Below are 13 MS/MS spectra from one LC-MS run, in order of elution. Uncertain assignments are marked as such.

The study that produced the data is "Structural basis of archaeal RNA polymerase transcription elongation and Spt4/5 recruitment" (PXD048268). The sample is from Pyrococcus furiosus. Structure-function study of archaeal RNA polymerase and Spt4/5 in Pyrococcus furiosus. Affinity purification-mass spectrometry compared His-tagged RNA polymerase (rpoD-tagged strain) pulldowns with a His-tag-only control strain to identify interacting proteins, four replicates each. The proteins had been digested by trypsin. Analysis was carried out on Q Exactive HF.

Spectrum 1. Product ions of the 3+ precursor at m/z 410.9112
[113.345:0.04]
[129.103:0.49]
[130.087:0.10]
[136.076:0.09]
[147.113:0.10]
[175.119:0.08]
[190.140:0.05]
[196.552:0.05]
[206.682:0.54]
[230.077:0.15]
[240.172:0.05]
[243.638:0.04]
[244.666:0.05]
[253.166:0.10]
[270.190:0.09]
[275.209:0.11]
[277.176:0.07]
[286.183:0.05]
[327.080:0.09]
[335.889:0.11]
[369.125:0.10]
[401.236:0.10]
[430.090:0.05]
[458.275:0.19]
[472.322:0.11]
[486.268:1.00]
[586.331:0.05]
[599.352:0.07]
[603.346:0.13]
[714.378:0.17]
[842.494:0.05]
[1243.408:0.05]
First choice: unassigned

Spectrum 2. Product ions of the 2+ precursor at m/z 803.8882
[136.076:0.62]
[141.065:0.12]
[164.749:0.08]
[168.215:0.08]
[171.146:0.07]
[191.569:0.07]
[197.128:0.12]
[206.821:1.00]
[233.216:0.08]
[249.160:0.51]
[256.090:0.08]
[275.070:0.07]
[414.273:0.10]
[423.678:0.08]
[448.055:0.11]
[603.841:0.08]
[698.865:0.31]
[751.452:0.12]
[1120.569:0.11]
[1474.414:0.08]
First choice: none found

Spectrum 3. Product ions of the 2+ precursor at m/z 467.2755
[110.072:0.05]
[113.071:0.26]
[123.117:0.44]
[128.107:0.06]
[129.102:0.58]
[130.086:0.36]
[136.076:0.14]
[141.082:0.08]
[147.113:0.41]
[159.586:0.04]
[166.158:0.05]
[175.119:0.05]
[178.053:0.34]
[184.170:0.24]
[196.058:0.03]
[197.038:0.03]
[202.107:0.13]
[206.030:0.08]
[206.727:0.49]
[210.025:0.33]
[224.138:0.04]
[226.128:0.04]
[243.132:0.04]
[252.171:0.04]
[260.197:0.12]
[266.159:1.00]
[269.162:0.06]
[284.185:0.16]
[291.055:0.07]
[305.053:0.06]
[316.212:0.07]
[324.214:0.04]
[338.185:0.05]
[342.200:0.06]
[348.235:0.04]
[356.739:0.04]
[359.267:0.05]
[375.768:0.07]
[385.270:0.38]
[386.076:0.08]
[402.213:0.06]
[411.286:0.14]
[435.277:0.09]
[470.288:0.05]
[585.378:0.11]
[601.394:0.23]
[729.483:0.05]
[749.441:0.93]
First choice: no confident match

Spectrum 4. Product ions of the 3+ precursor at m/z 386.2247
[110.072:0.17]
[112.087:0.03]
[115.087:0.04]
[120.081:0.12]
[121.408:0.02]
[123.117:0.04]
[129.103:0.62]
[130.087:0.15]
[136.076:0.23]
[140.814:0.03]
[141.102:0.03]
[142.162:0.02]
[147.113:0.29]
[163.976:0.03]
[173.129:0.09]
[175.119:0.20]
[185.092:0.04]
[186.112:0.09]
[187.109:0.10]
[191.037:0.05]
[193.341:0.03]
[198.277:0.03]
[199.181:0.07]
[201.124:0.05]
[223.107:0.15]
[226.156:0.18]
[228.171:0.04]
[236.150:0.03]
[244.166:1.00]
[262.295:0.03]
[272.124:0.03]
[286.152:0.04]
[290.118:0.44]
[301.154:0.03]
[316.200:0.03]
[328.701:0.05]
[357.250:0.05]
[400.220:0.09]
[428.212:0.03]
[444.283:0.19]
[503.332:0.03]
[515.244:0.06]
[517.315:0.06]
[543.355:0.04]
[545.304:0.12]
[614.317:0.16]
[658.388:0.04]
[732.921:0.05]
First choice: no confident match

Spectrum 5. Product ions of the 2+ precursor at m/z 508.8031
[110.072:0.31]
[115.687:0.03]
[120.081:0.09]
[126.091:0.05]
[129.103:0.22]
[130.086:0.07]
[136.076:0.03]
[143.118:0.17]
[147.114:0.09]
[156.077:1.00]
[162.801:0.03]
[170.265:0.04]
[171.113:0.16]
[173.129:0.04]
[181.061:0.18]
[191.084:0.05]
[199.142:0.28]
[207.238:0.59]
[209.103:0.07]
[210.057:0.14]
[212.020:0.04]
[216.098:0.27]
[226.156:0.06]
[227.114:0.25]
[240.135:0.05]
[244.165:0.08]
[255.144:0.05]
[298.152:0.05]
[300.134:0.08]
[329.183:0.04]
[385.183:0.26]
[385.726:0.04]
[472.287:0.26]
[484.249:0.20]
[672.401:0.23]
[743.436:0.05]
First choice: no reliable match

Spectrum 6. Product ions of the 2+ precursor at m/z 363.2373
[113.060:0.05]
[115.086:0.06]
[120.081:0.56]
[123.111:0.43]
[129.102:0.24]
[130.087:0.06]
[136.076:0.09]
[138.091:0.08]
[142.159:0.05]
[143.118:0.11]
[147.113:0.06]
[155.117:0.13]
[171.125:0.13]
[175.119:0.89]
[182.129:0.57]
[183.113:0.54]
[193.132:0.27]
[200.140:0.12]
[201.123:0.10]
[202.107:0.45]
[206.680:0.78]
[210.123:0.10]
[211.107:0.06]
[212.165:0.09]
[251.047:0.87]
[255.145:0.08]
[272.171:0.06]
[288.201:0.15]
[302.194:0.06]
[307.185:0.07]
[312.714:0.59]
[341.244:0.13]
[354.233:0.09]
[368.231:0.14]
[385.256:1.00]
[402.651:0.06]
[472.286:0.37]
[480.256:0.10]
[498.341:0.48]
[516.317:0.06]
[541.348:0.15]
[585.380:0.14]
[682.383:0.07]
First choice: ALGVIPR, 0.65
Identified fragments:
385.26 → y3+
175.12 → y1+
541.35 → y5+
368.23 → y3-NH3+
354.23 → precursor-H2O++
255.15 → y2-NH3+
272.17 → y2+

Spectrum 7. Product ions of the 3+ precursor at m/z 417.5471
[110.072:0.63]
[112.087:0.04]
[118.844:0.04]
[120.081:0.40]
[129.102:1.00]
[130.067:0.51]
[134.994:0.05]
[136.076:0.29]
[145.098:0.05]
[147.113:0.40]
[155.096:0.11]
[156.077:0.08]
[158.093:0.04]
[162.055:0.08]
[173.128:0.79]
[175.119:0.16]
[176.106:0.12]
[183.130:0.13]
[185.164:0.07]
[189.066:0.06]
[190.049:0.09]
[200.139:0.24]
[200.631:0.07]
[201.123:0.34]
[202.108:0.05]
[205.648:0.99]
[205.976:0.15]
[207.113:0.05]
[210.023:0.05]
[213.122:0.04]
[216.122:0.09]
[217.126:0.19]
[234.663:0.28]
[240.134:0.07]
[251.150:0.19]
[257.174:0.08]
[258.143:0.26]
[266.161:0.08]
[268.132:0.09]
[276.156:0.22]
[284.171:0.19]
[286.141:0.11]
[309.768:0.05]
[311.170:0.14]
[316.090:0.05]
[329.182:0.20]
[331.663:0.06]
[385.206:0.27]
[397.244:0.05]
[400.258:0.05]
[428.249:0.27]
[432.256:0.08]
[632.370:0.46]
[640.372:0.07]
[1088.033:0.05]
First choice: unidentified

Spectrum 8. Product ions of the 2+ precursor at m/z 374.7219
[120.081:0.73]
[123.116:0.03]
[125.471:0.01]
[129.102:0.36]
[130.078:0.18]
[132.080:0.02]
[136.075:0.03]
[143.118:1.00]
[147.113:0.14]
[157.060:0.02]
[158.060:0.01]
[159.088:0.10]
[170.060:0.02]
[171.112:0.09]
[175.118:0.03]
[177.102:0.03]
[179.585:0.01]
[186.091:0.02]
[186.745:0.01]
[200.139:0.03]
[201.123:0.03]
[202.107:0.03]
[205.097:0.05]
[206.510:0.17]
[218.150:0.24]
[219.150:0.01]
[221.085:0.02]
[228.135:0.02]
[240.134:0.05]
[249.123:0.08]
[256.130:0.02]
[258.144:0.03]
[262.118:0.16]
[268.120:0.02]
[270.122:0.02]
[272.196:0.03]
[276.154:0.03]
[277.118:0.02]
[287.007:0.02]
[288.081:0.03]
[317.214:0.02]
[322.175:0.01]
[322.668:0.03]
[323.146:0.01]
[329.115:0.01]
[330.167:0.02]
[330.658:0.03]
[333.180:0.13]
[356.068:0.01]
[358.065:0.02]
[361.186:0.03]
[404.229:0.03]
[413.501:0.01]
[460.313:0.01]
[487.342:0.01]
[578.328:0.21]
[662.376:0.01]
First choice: GIGFGVAK, 0.45
Identified fragments:
143.12 → a2+
120.08 → Imm-F
129.10 → y1-H2O+
218.15 → y2+
578.33 → y6+
262.12 → int GFG
147.11 → y1+
171.11 → b2+
205.10 → int GF
200.14 → a3+
177.10 → int GF-CO
201.12 → y2-NH3+
361.19 → int GFGV
228.14 → b3+
317.21 → y3+

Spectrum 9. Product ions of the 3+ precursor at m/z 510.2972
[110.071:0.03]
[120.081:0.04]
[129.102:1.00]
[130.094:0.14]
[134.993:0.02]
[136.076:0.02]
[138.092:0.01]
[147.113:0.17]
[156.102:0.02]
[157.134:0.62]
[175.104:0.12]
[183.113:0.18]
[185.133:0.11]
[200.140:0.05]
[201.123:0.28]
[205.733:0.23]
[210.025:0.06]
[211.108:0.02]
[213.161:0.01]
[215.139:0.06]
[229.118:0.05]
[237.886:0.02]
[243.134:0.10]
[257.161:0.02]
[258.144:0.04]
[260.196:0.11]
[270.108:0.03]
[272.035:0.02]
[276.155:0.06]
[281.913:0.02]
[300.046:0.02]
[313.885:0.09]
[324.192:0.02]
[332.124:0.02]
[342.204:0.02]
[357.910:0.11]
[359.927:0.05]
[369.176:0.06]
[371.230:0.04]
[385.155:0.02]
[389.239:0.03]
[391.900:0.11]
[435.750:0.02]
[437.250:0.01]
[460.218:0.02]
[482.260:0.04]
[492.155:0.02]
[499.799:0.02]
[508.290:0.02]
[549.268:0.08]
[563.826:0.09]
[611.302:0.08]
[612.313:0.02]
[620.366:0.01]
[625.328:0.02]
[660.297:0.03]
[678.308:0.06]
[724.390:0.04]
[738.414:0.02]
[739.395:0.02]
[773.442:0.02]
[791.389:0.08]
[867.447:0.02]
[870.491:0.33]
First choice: unknown

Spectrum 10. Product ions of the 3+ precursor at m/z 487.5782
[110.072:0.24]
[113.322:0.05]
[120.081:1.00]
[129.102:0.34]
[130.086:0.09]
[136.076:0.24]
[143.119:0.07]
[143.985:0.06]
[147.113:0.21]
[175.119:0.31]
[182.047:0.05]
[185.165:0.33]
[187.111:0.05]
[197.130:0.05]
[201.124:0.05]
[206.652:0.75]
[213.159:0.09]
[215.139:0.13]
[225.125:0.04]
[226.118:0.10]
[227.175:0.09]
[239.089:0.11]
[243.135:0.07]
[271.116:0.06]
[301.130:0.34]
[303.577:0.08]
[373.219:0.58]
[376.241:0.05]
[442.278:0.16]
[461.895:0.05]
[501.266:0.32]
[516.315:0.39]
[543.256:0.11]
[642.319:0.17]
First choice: YHIEVFGNPQEK, 0.85
Share of listed intensity explained: 50%; Backbone bonds with an ion: 5 of 11
Identified fragments:
120.08 → Imm-F
129.10 → y1-H2O+
301.13 → b2+
501.27 → y4+
110.07 → Imm-H
136.08 → Imm-Y
147.11 → y1+
642.32 → b5+
215.14 → int IE-CO
543.26 → b4+
226.12 → int PQ
130.09 → y1-NH3+
243.14 → int IE
225.13 → int IE-H2O

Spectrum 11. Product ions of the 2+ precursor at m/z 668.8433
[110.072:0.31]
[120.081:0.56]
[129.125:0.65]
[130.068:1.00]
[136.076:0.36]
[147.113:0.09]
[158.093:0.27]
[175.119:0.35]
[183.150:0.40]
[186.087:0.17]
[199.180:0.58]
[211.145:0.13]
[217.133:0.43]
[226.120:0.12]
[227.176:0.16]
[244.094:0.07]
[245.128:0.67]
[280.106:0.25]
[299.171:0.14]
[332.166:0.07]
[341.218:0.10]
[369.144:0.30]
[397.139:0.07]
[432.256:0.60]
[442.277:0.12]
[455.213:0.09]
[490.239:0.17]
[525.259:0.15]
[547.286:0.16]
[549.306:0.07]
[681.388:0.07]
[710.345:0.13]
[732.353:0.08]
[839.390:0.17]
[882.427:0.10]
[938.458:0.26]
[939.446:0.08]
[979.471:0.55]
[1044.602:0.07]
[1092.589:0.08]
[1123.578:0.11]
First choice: FPLPEIDYNTK, 0.80
Identified fragments:
245.13 → b2+
120.08 → Imm-F
979.47 → y8+
217.13 → a2+
136.08 → Imm-Y
490.24 → y8++
525.26 → y4+
882.43 → y7+
455.21 → int PEID
147.11 → y1+

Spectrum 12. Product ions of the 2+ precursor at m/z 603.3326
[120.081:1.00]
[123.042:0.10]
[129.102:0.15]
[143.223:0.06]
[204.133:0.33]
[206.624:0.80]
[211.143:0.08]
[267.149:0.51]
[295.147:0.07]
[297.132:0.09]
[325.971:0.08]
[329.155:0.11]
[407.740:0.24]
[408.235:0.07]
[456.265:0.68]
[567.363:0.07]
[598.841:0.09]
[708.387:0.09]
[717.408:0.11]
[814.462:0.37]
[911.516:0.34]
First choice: FFPPLTGLEGK, 0.85
Share of listed intensity explained: 71%; Backbone bonds with an ion: 4 of 10
Identified fragments:
120.08 → Imm-F
456.27 → y9++
267.15 → a2+
814.46 → y8+
911.52 → y9+
204.13 → y2+
407.74 → y8++
129.10 → y1-H2O+
717.41 → y7+
211.14 → int PL
295.15 → b2+

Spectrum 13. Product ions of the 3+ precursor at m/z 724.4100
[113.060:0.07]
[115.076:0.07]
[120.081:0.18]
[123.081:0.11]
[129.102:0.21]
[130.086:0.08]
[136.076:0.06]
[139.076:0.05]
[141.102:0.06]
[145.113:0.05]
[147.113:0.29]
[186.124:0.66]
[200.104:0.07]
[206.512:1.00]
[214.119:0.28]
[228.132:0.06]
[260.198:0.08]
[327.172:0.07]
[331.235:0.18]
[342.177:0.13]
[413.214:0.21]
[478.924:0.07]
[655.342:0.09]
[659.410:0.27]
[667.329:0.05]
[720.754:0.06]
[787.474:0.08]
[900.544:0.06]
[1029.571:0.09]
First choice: none found